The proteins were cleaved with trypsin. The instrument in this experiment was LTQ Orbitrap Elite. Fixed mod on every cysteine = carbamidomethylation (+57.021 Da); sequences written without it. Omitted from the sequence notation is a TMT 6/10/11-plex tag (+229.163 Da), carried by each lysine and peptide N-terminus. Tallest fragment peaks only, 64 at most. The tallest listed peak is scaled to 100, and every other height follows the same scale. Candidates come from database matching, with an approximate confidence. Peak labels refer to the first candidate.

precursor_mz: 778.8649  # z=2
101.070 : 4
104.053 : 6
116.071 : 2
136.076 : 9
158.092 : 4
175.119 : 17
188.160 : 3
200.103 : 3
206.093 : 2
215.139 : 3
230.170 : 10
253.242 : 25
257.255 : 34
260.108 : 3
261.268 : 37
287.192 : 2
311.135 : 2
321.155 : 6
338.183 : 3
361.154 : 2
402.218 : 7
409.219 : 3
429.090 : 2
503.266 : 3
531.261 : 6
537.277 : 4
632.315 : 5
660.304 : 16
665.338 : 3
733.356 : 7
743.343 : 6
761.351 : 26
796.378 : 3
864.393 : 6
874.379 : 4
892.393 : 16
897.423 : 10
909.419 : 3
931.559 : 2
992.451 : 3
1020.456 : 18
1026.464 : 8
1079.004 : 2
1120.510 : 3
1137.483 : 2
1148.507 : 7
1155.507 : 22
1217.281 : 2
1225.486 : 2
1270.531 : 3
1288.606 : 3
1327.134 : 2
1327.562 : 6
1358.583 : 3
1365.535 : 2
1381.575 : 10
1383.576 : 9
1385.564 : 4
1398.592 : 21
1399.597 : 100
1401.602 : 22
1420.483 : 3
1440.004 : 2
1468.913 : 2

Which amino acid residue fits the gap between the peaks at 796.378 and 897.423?
Spacing 101.045 -> threonine (T), residue mass 101.048.

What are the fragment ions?
175.12 y1 +R, 338.18 y2 +Y, 409.22 y3 +A, 537.28 y4 +Q, 665.34 y5 +Q, 796.38 y6 +M, 897.42 y7 +T, 1026.46 y8 +E, 1155.51 y9 +E, 1270.53 y10 +D, 287.19 b1 +G, 402.22 b2 +D, 531.26 b3 +E, 660.30 b4 +E, 761.35 b5 +T, 892.39 b6 +M, 1020.46 b7 +Q, 1148.51 b8 +Q, 158.09 y1-NH3, 321.16 y2-NH3, 743.34 b5-H2O, 874.38 b6-H2O, 503.27 a3, 733.36 a5, 864.39 a6, 992.45 a7, 1120.51 a8, 361.15 internal TMQ, 101.07 imm Q, 104.05 imm M, 136.08 imm Y, 230.17 tag ion

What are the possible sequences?
GDEETMQQAYR (99%)

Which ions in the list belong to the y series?
y1, y2, y3, y4, y5, y6, y7, y8, y9 and y10.